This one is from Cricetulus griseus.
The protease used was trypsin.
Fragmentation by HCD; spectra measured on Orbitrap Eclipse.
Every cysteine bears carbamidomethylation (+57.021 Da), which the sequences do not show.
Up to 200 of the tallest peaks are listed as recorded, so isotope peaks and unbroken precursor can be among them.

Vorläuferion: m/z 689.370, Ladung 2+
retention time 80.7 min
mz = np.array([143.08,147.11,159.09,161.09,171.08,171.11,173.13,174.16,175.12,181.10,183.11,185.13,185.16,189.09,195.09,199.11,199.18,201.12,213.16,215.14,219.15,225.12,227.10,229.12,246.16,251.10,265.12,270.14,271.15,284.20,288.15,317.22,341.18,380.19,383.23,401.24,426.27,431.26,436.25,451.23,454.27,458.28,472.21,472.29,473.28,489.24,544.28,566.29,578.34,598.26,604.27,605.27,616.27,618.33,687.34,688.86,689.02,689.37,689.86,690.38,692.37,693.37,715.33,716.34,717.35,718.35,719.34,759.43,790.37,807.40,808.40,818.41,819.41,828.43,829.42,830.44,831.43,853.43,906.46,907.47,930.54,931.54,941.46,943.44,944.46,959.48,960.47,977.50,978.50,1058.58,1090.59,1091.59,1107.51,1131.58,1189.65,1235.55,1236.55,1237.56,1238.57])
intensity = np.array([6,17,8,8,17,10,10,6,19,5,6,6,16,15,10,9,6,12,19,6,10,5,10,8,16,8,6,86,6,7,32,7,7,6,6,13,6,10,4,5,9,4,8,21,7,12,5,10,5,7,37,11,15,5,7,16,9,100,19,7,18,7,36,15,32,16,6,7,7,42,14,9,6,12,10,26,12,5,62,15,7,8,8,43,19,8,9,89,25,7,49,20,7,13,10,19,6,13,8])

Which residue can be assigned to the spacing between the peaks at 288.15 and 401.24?
The peaks are 113.09 apart, matching leucine or isoleucine (L/I) with residue mass 113.08.

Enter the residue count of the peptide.
13 residues in total.

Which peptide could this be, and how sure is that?
STVLAVDNFNGIK (confidence 99%)

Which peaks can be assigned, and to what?
147.11 y1; 317.22 y3; 431.26 y4; 692.37 y6; 807.40 y7; 906.46 y8; 977.50 y9; 1090.59 y10; 1189.65 y11; 189.09 b2; 288.15 b3; 401.24 b4; 790.37 y7-NH3; 960.47 y9-NH3; 171.08 b2-H2O; 270.14 b3-H2O; 383.23 b4-H2O; 454.27 b5-H2O; 161.09 a2; 689.37 p 2+; 171.11 int. AV; 173.13 int. TV-CO; 183.11 int. TV-H2O; 185.13 int. LA; 185.16 int. VL-CO; 201.12 int. TV; 213.16 int. VL; 284.20 int. VLA; 271.15 b3-H2O M+1; 689.86 p 2+ M+1; 693.37 y6 M+1; 808.40 y7 M+1; 907.47 y8 M+1; 978.50 y9 M+1; 1091.59 y10 M+1
Probable co-eluting peptide: RAEDGSVIDYELIDQDAR, 3+, precursor 688.99. Ions: 175.12 y1; 246.16 y2; 489.24 y4; 604.27 y5; 616.27 b6; 715.33 b7; 717.35 y6; 830.44 y7; 943.44 b9; 959.48 y8; 1235.55 b11; 1237.56 y10